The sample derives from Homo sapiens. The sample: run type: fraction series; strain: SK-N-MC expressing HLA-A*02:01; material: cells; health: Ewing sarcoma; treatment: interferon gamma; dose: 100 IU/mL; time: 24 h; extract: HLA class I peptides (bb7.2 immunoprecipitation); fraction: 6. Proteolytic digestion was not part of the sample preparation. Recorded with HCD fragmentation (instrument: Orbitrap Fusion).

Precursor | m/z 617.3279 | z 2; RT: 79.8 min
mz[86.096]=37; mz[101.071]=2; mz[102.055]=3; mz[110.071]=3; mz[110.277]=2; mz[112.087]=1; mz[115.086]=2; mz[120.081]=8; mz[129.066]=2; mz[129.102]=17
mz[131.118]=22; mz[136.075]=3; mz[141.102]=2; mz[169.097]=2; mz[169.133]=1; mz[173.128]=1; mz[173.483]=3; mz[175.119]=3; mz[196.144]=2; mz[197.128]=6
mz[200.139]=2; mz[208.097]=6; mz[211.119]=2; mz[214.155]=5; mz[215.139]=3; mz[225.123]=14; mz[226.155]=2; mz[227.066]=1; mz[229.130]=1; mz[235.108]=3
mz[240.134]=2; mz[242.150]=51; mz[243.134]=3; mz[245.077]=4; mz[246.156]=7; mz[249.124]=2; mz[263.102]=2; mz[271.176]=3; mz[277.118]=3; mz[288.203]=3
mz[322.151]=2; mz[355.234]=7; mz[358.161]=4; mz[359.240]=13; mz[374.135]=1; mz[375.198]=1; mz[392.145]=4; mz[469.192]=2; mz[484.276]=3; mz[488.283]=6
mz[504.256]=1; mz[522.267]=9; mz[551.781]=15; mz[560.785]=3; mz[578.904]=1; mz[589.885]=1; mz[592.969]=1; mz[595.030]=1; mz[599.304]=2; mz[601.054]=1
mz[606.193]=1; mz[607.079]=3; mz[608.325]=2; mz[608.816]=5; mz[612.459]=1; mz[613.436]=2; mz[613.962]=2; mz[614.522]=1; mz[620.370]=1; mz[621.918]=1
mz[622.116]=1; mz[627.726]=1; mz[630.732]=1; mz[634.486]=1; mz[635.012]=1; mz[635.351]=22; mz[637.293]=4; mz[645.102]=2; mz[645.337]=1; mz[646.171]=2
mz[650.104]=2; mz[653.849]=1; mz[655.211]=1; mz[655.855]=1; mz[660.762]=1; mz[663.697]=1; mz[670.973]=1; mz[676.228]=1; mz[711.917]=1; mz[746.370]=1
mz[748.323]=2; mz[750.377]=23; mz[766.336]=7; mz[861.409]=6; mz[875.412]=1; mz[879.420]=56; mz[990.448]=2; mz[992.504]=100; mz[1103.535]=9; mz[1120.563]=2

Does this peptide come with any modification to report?
Negative.

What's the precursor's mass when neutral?
1232.641 Da; that is (m/z − 1.00728) times 2.

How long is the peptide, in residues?
10 residues.

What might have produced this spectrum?
LQIEDFEARI [almost certain, 99%]

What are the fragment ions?
86.096,immonium L/I
101.071,immonium Q
102.055,immonium E
112.087,immonium R-NH3
120.081,immonium F
214.155,a2
215.139,internal IE-CO
225.123,b2-NH3
227.066,internal ED-H2O
235.108,internal DF-CO
242.150,b2
243.134,internal IE
245.077,internal ED
249.124,internal FE-CO
263.102,internal DF
271.176,y2-NH3
277.118,internal FE
288.203,y2
355.234,b3
358.161,internal IED
359.240,y3
374.135,internal EDF-H2O
392.145,internal EDF
484.276,b4
488.283,y4
504.256,internal FEAR
551.781,b9++
560.785,y9++
599.304,b5
608.325,parent-H2O++
608.816,parent-NH3++
635.351,y5
746.370,b6
750.377,y6
861.409,y7-H2O
875.412,b7
879.420,y7
992.504,y8
1103.535,y9-NH3
1120.563,y9

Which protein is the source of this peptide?
NADH dehydrogenase [ubiquinone] 1 alpha subcomplex subunit 13 (NDUFA13, Q9P0J0), residues 60 to 69.